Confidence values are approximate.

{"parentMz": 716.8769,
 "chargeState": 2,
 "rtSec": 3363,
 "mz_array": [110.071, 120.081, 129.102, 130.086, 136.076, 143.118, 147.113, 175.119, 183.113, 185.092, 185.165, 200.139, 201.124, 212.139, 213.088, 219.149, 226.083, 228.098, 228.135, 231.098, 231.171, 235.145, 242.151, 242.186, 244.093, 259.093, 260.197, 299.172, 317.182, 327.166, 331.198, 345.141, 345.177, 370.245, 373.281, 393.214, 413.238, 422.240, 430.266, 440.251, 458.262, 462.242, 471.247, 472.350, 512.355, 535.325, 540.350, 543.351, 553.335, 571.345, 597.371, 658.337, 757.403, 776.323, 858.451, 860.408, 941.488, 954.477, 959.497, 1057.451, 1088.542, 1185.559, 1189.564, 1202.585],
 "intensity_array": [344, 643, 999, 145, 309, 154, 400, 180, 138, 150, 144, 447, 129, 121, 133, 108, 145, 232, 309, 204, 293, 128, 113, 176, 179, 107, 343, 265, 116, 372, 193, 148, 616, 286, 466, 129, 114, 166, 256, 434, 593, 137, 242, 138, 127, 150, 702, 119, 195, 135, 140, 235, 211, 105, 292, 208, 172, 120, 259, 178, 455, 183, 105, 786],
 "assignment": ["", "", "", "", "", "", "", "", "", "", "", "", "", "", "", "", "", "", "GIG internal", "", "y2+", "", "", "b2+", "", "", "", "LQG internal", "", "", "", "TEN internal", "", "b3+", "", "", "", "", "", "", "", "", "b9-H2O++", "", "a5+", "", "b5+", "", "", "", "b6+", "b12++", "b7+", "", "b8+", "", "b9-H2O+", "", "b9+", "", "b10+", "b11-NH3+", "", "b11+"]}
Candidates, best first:
1) KLQGIGC[Carbamidomethyl]TTENLV | 0.99
Bond coverage: 10 of 12 | Protein match: Rubrerythrin family protein (GQ588_04790, A0A857DHP0) | Residues: 63-75 | Protein's organism: Dehalobacter restrictus | Specificity: one end was not made by the enzyme | Residues the ladder does not order: K1-L2, G4-I5

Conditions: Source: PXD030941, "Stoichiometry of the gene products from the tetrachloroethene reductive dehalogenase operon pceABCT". This one is from Dehalobacter restrictus. Sonication lysis, ultracentrifugation into soluble and membrane fractions, RapiGest, reduction/alkylation, Trypsin/LysC digestion, C18 stage tip; nanoLC C18 150 min gradient on Orbitrap Exploris 480, DDA top10 HCD. The digest was prepared with trypsin. The fragmentation method was HCD, and the measurements were made on Orbitrap Exploris 480.